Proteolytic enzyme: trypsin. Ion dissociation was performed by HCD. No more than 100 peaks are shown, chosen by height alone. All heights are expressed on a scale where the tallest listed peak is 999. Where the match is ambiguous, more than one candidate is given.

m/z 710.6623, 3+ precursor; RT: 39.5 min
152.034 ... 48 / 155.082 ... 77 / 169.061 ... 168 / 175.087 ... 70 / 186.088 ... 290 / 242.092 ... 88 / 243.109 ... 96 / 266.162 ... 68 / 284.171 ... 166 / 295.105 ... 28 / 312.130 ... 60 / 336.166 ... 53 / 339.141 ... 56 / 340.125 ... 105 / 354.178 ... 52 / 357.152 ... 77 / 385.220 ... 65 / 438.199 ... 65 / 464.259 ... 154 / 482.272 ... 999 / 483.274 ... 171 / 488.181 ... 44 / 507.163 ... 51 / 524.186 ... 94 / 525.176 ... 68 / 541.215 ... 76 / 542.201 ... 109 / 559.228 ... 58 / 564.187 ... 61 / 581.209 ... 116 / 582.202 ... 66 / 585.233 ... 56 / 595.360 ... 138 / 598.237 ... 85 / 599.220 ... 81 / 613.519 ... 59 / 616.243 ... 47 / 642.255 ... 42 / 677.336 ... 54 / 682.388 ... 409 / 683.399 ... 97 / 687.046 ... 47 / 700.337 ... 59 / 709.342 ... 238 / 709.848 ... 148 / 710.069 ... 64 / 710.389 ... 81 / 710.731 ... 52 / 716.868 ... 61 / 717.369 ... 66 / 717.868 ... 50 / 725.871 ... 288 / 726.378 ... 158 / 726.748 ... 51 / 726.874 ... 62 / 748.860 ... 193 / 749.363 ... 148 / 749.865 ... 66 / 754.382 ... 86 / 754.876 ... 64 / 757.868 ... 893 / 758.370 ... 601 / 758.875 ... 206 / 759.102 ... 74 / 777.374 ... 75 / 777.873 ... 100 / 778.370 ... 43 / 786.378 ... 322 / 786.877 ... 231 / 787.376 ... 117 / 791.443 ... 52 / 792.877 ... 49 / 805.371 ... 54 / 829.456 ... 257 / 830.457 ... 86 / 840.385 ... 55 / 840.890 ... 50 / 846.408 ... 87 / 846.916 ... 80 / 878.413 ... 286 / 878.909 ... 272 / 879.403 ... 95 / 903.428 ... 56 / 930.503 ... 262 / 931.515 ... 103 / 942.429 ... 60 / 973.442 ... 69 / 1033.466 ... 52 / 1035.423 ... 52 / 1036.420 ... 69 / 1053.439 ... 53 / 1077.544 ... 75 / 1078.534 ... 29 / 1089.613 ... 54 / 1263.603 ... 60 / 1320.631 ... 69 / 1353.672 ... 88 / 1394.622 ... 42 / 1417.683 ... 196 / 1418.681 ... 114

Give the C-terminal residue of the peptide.
K, that is, lysine.

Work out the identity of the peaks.
mz,ion
284.171,y2
385.220,y3
482.272,y4
595.360,y5
682.388,y6
829.456,y7
930.503,y8
1077.544,y9
1263.603,y11
1320.631,y12
1417.683,y13
757.868,y14²⁺
786.378,y15²⁺
186.088,b2
243.109,b3
357.152,b4
559.228,b5
616.243,b6
1053.439,b11
266.162,y2-H2O
464.259,y4-H2O
1353.672,y13-CH4SO
700.337,y13-H2O²⁺
725.871,y14-CH4SO²⁺
748.860,y14-H2O²⁺
754.382,y15-CH4SO²⁺
777.374,y15-H2O²⁺
777.873,y15-NH3²⁺
878.413,y16-H2O²⁺
169.061,b2-NH3
339.141,b4-H2O
340.125,b4-NH3
541.215,b5-H2O
542.201,b5-NH3
598.237,b6-H2O
599.220,b6-NH3
1035.423,b11-H2O
1036.420,b11-NH3
155.082,int(GP)
336.166,int(PTH)
438.199,int(PPGGE)
488.181,int(PGGEM[+15.9949])
585.233,int(PPGGEM[+15.9949])
483.274,y4 M+1
726.378,y14-CH4SO²⁺ M+1
726.874,y14-CH4SO²⁺ M+2
749.363,y14-H2O²⁺ M+1
749.865,y14-H2O²⁺ M+2
758.370,y14²⁺ M+1
758.875,y14²⁺ M+2
778.370,y15-NH3²⁺ M+1
786.877,y15²⁺ M+1
787.376,y15²⁺ M+2
830.457,y7 M+1
878.909,y16-H2O²⁺ M+1
879.403,y16-H2O²⁺ M+2
931.515,y8 M+1
1418.681,y13 M+1

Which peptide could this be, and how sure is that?
GQGNW[+15.9949]GPPGGEM[+15.9949]TFSIPTHK (confidence 0.90)